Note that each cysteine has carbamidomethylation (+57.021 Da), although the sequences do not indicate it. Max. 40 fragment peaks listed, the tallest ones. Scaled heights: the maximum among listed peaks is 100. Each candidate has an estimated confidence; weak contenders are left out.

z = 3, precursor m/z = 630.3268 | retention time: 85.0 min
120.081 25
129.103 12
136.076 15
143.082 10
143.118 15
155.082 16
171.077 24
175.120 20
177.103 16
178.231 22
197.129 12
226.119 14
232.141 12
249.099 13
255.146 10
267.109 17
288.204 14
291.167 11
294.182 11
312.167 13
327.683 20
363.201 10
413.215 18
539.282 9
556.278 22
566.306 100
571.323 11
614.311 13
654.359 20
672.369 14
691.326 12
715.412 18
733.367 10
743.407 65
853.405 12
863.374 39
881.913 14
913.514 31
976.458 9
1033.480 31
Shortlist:
- RDVTVTAIGIGDMFHEK	0.99
PTMs: none | Elemental formula: C82H133N23O26S | Theoretical neutral mass: 1887.9513 Da | Precursor error: +3.9 ppm | Explained intensity: 49% | Protein: Collagen alpha-2(VI) chain (COL6A2, P12110) | Residues: 750-766 | Species: Homo sapiens | Measured neutral mass: 1887.959 Da
Labelled peaks:
- imm F, 120.081
- y1-H2O, 129.103
- b3-H2O^2, 177.103
- internal HE-H2O, 249.099
- internal HE, 267.109
- b6-H2O^2, 327.683
- b7-H2O^2, 363.201
- y3, 413.215
- b5, 571.323
- b6-H2O, 654.359
- b6, 672.369
- y5, 691.326
- a7, 715.412
- b7, 743.407
- y7, 863.374
- b9, 913.514
- y8, 976.458
- y9, 1033.480

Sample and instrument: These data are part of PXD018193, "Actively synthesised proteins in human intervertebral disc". Sample source (organism): Homo sapiens. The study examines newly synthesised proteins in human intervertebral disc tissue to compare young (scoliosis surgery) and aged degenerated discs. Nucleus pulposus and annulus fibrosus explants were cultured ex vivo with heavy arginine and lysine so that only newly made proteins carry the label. Disc explants cultured 7 days in hypoxia with Arg6/Lys4 SILAC medium; pulverised, GuHCl extraction, ethanol precipitation, TCEP/iodoacetamide, Trypsin/LysC digestion; nanoLC C18 50 cm, Orbitrap Fusion Lumos positive DDA HCD. Recorded for this sample: material: annulus fibrosus; clinical group: adolescent idiopathic scoliosis (young, non-degenerated); treatment: ex vivo explant culture with heavy arginine and lysine in hypoxia (1% oxygen); time: 7 days; medium: arginine- and lysine-free alpha-MEM with 10% dialysed FBS, Arg6 and Lys4. Digested with trypsin. Instrument used: Orbitrap Fusion Lumos. Fragmentation used: HCD.